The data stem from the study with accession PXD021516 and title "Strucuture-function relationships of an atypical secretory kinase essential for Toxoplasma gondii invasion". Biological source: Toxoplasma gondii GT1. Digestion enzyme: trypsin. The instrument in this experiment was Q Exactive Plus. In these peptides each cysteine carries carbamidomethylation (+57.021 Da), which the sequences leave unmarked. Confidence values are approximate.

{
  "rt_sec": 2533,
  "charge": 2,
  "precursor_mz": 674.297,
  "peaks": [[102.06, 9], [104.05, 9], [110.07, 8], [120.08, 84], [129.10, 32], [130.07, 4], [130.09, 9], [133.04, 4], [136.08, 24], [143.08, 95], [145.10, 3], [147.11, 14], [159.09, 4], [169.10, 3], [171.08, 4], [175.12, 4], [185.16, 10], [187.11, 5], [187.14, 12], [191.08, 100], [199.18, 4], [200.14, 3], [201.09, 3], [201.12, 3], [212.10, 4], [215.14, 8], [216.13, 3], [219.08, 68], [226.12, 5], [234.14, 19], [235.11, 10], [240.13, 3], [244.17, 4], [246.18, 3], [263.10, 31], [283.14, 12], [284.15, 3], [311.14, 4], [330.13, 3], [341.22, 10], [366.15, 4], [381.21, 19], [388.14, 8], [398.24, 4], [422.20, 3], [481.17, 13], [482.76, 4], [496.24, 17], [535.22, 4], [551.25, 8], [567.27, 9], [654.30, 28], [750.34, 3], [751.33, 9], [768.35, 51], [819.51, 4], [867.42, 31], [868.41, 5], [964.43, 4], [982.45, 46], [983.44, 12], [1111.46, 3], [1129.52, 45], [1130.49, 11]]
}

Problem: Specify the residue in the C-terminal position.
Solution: It is lysine (K).

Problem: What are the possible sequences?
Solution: SMFDVNSADFSK (prob. 99%)

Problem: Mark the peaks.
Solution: M immonium at 104.05 | F immonium at 120.08 | y1-H2O at 129.10 | y1-NH3 at 130.09 | y1 at 147.11 | a2 at 191.08 | y2-H2O at 216.13 | b2 at 219.08 | y2 at 234.14 | internal FS at 235.11 | internal FD at 263.10 | b3 at 366.15 | y3 at 381.21 | internal NSAD at 388.14 | b4 at 481.17 | y4 at 496.24 | y5 at 567.27 | y6 at 654.30 | y7-H2O at 750.34 | y7-NH3 at 751.33 | y7 at 768.35 | y8 at 867.42 | y9-H2O at 964.43 | y9 at 982.45 | y10 at 1129.52

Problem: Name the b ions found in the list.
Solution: b2, b3 and b4.

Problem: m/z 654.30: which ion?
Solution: The ion at m/z 654.30 is y6, corresponding to the last 6 residues (SADFSK), charge 1+.

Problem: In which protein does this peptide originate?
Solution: Serpin (Serine proteinase inhibitor) superfamily protein (TGGT1_246130, S7V152), residues 333 to 344.

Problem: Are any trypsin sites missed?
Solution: None present.